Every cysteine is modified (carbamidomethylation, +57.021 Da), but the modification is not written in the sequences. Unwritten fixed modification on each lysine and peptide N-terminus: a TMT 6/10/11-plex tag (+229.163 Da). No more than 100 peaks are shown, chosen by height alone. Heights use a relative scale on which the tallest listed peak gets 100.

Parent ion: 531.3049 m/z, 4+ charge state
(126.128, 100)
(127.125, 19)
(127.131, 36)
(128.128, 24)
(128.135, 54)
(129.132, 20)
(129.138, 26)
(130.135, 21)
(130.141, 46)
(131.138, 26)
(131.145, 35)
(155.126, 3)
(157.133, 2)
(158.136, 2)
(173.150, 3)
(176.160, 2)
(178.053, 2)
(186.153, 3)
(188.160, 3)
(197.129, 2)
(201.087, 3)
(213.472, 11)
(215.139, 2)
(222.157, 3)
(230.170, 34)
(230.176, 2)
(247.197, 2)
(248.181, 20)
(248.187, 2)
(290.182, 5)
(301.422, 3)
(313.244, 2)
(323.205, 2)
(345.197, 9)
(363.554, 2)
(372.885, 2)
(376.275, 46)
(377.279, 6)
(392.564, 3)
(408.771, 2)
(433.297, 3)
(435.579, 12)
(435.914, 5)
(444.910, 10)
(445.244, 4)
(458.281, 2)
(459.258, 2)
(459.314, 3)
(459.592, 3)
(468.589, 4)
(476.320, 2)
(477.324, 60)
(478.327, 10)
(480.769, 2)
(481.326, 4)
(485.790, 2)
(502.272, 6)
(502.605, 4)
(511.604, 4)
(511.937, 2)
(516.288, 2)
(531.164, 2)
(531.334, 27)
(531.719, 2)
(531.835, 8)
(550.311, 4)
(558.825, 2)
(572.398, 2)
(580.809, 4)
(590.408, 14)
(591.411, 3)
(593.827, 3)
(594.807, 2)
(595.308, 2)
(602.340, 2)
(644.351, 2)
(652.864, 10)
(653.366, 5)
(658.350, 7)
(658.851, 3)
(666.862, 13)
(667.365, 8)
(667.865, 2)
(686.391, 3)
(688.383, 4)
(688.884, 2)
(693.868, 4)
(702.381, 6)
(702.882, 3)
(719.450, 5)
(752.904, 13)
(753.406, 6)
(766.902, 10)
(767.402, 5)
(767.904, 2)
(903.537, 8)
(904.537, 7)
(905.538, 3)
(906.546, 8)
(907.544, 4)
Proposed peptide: DKREESEAELTK
Chance of being right: 0.99
Modifications: only the fixed ones
Calculated monoisotopic mass: 2121.1886 Da
Explained intensity: 74%
From protein: Protein piccolo (Pclo, Q9QYX7)
Neutral mass: 2121.190 Da
Order not shown by the fragments: K2-E5
What each peak is: reporter 126.128, y2 477.324, reporter 128.135, reporter 130.141, y1 376.275, reporter 127.131, reporter 131.145, cleaved tag 230.170, reporter 131.138, reporter 129.138, reporter 128.128, reporter 130.135, reporter 129.132, reporter 127.125, y3 590.408, b7^2 666.862, b9^2 766.902, b7^3 444.910, y2 isotope 478.327, b1 345.197, b7^2 isotope 667.365, b7-NH3^2 658.350, y1 isotope 377.279, b8^2 702.381, b9^2 isotope 767.402, y4 719.450, b7^3 isotope 445.244, b5-NH3^2 550.311, b8-NH3^2 693.868, b8^3 468.589, b9^3 511.604, b7-NH3^2 isotope 658.851, b8^2 isotope 702.882, y3 isotope 591.411, b6-NH3^2 593.827, y2-H2O 459.314, internal EA 201.087, b6^2 602.340, internal LT 215.139, y3-H2O 572.398, b4-NH3^2 485.790, b5^2 558.825, b9^3 isotope 511.937, b7^2 2nd isotope 667.865, b9^2 2nd isotope 767.904, b5^3 372.885, internal LT-H2O 197.129

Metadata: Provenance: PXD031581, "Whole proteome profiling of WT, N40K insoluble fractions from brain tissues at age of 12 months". Species sampled: Mus musculus. Digestion of the proteins employed trypsin. Spectra were recorded on Q Exactive HF using HCD fragmentation.